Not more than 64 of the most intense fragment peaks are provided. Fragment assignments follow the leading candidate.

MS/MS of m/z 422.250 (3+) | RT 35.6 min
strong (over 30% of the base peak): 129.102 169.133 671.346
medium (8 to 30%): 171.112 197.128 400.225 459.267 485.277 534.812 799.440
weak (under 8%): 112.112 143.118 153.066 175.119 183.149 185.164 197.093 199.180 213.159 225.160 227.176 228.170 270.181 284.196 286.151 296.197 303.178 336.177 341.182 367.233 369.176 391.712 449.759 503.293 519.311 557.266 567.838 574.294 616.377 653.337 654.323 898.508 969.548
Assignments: y1 175.119; y2 303.178; y4 459.267; y5 574.294; y6 671.346; y6 2+ 336.177; y7 799.440; y7 2+ 400.225; y8 898.508; y8 2+ 449.759; y9 969.548; y9 2+ 485.277; y10 2+ 534.812; b2 197.128; b3 296.197; b4 367.233; y2-NH3 286.151; y5-NH3 557.266; y6-H2O 653.337; y6-NH3 654.323; y7-NH3 2+ 391.712; a2 169.133; int(VA-CO) 143.118; int(VA) 171.112; int(LV-CO) 185.164; int(LV) 213.159; int(VK) 228.170; int(VAV) 270.181; int(LVA) 284.196; int(KPD) 341.182; int(PDGV) 369.176
Candidates, best first:
- T(-18.01)LVAVKPDGVQR 0.90
Modified residues: dehydration on T1 | Cleavages seen: 9 of 11 | Protein: Nucleoside diphosphate kinase, mitochondrial (NME4, O00746) | Residues: 40-51

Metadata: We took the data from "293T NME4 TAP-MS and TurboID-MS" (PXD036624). The material is from Homo sapiens. Experimental condition: strain: HEK293T; material: cells; treatment: bait: NME4. The proteins underwent trypsin digestion. Fragmentation was carried out by HCD, with Q Exactive HF as the instrument.